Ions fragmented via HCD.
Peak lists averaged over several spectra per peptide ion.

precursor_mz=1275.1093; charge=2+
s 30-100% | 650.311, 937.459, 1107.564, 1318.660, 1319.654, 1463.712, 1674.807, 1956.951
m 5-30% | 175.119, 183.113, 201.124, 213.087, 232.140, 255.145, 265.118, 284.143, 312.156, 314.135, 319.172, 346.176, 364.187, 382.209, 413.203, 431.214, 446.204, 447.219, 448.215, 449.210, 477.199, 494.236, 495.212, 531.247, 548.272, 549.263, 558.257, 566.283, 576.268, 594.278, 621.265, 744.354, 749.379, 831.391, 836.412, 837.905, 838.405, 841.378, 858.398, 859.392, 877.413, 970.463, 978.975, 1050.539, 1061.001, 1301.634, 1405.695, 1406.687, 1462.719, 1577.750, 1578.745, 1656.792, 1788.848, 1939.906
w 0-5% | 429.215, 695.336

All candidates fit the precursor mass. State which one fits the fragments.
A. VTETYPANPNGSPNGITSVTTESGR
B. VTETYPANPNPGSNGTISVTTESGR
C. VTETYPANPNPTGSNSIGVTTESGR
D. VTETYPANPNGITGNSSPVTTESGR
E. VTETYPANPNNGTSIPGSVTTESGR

A
b and y ions matched: 17 for A, 14 for B, 11 for C, 12 for D and 13 for E.

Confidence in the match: secure
Ion assignments: 175.119 is y1, 232.140 is y2, 319.172 is y3, 448.215 is y4, 549.263 is y5, 650.311 is y6, 749.379 is y7, 836.412 is y8, 937.459 is y9, 1050.539 is y10, 1107.564 is y11, 1318.660 is y13, 1405.695 is y14, 1462.719 is y15, 201.124 is b2, 431.214 is b4, 594.278 is b5, 1301.634 is y13-NH3, 1656.792 is y17-NH3, 183.113 is b2-H2O, 312.156 is b3-H2O, 413.203 is b4-H2O, 576.268 is b5-H2O, 744.354 is b7-H2O, 858.398 is b8-H2O, 859.392 is b8-NH3, 566.283 is a5, 265.118 is int(TY), 382.209 is int(PNGI), 446.204 is int(YPAN), 494.236 is int(PANPN), 495.212 is int(TETY), 449.210 is y4+i, 1319.654 is y13+i, 1406.687 is y14+i, 1463.712 is y15+i